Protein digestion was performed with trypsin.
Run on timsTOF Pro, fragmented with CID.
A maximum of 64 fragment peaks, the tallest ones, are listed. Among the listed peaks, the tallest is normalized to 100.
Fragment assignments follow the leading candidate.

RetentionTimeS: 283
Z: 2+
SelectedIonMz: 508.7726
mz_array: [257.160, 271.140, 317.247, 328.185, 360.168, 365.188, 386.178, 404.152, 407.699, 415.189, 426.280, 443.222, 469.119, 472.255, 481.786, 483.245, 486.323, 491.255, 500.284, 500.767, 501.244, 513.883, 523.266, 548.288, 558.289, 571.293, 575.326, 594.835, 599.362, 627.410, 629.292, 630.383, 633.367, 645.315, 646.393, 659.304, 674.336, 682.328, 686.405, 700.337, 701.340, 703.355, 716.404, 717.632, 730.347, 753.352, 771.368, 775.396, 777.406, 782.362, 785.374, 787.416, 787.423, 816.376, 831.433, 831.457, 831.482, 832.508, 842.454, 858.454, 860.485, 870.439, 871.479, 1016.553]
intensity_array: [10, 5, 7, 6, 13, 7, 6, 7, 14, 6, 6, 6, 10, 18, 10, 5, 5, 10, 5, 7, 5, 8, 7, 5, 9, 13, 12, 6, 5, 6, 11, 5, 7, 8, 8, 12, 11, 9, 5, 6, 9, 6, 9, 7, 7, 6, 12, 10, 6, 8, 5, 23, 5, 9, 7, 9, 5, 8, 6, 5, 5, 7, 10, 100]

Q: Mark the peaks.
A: 716.404: y7, 831.433: y8 +D, 443.222: b4, 571.293: b5 +Q, 700.337: b6 +E, 771.368: b7 +A, 386.178: b7++, 870.439: b8 +V, 407.699: y8-NH3++, 682.328: b6-H2O, 753.352: b7-H2O, 1016.553: prec

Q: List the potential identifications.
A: K[+57.0215]DAAQEAVK [good]